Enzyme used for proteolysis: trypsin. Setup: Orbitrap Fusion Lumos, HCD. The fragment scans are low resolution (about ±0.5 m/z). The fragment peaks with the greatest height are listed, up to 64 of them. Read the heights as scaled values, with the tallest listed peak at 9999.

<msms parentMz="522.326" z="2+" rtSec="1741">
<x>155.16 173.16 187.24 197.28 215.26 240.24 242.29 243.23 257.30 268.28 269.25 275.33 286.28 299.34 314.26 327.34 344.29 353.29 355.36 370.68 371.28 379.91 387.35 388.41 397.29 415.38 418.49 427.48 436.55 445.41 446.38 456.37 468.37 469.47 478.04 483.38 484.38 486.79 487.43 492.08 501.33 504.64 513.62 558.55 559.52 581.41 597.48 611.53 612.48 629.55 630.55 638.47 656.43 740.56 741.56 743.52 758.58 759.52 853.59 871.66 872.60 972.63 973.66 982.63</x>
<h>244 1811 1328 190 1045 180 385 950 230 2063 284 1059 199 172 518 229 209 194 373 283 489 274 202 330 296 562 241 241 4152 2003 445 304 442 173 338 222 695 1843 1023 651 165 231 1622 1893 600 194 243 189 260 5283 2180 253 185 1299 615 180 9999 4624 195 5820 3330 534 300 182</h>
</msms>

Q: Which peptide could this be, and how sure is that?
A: {"ATIEALGLKK": "very high"}

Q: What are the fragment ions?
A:
758.58  y7+
871.66  y8+
629.55  y6+
759.52  y7+ isotope
436.55  y8++
872.60  y8+ isotope
630.55  y6+ isotope
268.28  b3-H2O+
445.41  y4+
558.55  y5+
486.79  y9++
173.16  b2+
513.62  precursor-H2O++
740.56  y7-H2O+
275.33  y2+
559.52  y5+ isotope
415.38  b4+
972.63  y9+
446.38  y4+ isotope
468.37  b5-H2O+
388.41  y3+
973.66  y9+ isotope
397.29  b4-H2O+
379.91  y7++
612.48  y6-NH3+
638.47  b7-H2O+
155.16  b2-H2O+
257.30  y2-H2O+
387.35  a4+
286.28  b3+
853.59  y8-H2O+
581.41  b6-H2O+
656.43  b7+
469.47  b5-H2O+ isotope

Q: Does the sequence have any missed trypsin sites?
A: Missed cleavage count: 1; located after K9.

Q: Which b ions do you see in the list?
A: b2, b3, b4 and b7.